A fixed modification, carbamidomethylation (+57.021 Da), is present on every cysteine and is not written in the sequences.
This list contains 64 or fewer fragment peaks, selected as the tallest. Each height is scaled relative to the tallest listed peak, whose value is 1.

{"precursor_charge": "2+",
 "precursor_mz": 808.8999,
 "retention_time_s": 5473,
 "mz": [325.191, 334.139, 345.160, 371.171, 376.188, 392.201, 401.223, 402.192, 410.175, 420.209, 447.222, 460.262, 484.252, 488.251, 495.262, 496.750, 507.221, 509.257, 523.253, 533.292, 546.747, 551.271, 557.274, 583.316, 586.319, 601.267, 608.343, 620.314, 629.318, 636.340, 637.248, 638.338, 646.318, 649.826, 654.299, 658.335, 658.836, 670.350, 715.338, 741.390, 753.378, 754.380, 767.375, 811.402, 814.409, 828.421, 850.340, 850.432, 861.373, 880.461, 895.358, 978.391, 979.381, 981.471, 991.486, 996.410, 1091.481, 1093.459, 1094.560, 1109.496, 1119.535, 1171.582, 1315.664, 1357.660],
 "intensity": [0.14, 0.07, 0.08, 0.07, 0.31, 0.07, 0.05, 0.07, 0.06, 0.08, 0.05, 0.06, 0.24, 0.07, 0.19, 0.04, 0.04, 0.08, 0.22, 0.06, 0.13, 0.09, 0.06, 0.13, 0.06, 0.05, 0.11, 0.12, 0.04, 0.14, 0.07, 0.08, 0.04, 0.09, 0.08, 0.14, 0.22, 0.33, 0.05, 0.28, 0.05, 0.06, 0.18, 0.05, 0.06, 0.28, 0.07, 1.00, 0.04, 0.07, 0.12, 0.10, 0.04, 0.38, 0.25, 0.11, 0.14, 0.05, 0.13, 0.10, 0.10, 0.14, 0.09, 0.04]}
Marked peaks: 376.19 b3, 392.20 int. FLM, 420.21 y4, 488.25 int. PGYLG, 495.26 a4, 523.25 b4, 533.29 y5, 608.34 a5, 636.34 b5, 753.38 y7, 767.38 b6, 850.43 y8, 981.47 y9, 1094.56 y10
Peptide candidates:
1. LFDFLMPGYLGSEK [0.90]
Modifications: none; Molecular formula: C77H113N15O21S; Explained intensity: 37%; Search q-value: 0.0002

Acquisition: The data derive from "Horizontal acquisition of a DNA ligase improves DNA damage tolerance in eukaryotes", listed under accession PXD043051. The sample material stems from Adineta vaga. Experimental condition: material: whole animal soluble protein extract. Digestion of the proteins employed trypsin. Measured on timsTOF Pro.